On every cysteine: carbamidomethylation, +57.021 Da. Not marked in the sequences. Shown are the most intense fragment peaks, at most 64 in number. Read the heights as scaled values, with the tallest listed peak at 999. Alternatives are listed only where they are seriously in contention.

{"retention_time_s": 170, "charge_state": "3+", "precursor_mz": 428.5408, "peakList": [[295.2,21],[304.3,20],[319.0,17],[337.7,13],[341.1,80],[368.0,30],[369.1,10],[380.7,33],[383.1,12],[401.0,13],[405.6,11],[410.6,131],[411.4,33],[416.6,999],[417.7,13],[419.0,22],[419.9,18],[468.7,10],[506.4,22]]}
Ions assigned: 506.4 [y6] | 410.6 [y10-H2O++] | 341.1 [b3-H2O] | 380.7 [b8-H2O++]
Rank 1: KETSSGSTGTSGGK - very likely
Modified residues: none | Theoretical neutral mass: 1282.6001 Da | Mass error: +0.4 ppm | Share of listed intensity explained: 18% | Bonds covered: 1 of 13 | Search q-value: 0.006 | Measured neutral mass: 1282.601 Da

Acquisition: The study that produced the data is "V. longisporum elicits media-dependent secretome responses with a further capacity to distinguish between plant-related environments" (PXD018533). Sampled organism(s): Verticillium longisporum. The digestion used trypsin. Fragmentation by CID; spectra measured on LTQ Orbitrap Velos. Fragments were measured at unit resolution, so match them within 0.5 m/z.